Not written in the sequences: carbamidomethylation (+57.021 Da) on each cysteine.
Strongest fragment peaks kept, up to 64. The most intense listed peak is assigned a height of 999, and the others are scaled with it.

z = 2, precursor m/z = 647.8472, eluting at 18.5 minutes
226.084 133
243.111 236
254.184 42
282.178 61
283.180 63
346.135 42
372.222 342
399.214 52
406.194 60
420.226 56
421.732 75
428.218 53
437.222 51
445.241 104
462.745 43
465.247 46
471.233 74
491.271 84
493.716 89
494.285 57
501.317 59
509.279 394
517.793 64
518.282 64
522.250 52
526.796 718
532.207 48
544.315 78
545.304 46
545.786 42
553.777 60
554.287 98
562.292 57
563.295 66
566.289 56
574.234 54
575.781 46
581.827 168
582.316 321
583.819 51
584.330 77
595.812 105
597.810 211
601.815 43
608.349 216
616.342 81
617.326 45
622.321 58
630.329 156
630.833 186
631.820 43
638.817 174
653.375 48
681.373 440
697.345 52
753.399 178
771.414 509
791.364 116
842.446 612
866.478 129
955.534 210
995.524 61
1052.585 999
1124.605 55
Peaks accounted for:
1052.585 y10
526.796 y10++
842.446 y8
771.414 y7
681.373 PLAYVH internal
509.279 y5
372.222 y4
582.316 y11-NH3++
243.111 b2
608.349 y6
955.534 y9
226.084 b2-NH3
445.241 PLAY internal
421.732 y8++
471.233 AYVH internal
518.282 y10-NH3++
282.178 PLA internal
566.289 b11-NH3++
Proposed sequence: NQPLAYVHPGAK (confidence 0.99)
Modifications: none | Chemical formula: C59H91N17O16 | Theoretical neutral mass: 1293.6830 Da | Error: -2.4 ppm | Backbone bonds with an ion: 7 of 11 | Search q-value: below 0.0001 | Order taken from the database: N1-Q2, P9-K12

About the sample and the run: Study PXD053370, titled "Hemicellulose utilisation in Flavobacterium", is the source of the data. Source organism: Flavobacterium sp. F52. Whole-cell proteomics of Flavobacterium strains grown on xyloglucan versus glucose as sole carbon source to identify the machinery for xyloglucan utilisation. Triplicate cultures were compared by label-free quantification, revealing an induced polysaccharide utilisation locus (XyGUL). Conditions of this sample: strain: DSM2064 (UW101); material: whole cells; medium: minimal A medium with glucose. Digestion enzyme: trypsin. For these measurements the instrument was Orbitrap Fusion.